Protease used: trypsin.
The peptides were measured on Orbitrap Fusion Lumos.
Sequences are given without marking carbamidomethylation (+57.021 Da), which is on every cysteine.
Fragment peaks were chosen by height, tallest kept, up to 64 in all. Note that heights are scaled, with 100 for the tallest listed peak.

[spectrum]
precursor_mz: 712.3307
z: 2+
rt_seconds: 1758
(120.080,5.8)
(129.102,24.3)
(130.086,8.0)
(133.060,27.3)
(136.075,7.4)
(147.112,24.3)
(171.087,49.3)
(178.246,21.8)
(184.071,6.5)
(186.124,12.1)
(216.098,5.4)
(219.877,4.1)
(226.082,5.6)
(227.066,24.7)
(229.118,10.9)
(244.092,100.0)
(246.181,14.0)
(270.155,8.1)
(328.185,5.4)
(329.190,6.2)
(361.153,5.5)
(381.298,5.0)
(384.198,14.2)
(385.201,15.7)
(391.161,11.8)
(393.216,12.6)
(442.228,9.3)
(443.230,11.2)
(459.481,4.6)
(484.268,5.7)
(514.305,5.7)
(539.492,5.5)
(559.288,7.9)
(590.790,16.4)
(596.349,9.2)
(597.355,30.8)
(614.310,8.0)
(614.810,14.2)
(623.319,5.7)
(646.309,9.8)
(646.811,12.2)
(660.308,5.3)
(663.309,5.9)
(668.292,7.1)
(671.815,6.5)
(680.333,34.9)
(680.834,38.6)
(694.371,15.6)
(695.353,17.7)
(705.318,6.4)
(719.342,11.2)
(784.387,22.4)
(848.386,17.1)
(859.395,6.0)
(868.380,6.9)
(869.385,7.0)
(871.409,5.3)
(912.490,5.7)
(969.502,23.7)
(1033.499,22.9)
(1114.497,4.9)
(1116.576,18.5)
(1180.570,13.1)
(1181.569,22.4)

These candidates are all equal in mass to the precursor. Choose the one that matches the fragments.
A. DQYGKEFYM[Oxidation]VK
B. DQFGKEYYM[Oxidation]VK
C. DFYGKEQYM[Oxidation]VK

B - DQFGKEYYM[Oxidation]VK. The counts of b and y ions that match are 7 for A, 12 for B and 4 for C.

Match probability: 99%
Explained peaks:
120.080,immonium F
129.102,y1-H2O+
130.086,y1-NH3+
136.075,immonium Y
147.112,y1+
216.098,a2+
226.082,b2-H2O+
227.066,b2-NH3+
244.092,b2+
246.181,y2+
391.161,b3+
393.216,y3+
590.790,y9++
646.309,y10-NH3++
646.811,y10-NH3++ iso1
680.333,precursor-CH4SO++
680.834,precursor-CH4SO++ iso1
705.318,b6+
719.342,y5+
784.387,y6-CH4SO+
848.386,y6+
868.380,b7+
869.385,b7+ iso1
969.502,y8-CH4SO+
1033.499,y8+
1116.576,y9-CH4SO+
1180.570,y9+